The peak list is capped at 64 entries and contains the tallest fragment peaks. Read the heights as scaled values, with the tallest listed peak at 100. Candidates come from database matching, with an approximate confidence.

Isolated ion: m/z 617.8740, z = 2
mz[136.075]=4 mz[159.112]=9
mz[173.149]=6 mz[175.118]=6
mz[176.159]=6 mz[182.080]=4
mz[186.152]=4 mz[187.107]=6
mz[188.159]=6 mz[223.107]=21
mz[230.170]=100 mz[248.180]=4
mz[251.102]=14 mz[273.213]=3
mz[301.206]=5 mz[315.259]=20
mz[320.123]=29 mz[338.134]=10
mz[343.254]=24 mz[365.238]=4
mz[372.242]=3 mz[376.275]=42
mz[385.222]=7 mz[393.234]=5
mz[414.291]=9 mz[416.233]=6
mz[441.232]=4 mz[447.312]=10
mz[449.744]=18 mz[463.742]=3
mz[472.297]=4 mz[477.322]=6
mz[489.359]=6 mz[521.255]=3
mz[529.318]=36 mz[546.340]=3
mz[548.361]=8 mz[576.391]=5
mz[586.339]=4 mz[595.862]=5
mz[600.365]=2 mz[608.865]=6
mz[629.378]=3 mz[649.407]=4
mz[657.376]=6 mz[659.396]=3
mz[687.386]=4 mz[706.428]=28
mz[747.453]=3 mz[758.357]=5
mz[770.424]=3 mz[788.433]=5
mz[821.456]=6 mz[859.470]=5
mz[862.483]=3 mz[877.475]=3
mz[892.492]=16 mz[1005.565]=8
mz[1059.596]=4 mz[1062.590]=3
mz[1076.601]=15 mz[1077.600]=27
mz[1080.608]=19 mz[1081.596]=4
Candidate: [TMT6plex]-IADGTTAK[TMT6plex]
Match confidence: 99%
Alternatives: none close
Calculated monoisotopic mass: 1233.7334 Da | Precursor mass error: +0.0 ppm | Intensity explained: 51% | Bonds covered: 7 of 7 | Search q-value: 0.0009 | Observed mass: 1233.733 Da | Order not shown by the fragments: none
What each peak is: 230.170 -> cleaved tag | 315.259 -> a1 | 343.254 -> b1 | 376.275 -> y1 | 414.291 -> b2 | 447.312 -> y2 | 529.318 -> b3 | 548.361 -> y3 | 586.339 -> b4 | 608.865 -> prec-H2O²⁺ | 649.407 -> y4 | 659.396 -> a5 | 687.386 -> b5 | 706.428 -> y5 | 770.424 -> b6-H2O | 788.433 -> b6 | 821.456 -> y6 | 859.470 -> b7 | 892.492 -> y7

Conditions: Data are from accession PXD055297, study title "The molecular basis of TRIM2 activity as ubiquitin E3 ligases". Organisms in this study: Homo sapiens and Mus musculus. Recorded for this sample: method: TMT isobaric labelling, high pH reversed-phase fractionation, nanoLC-MS/MS DDA; fraction: fraction 11. Digest: trypsin. Ions fragmented via HCD.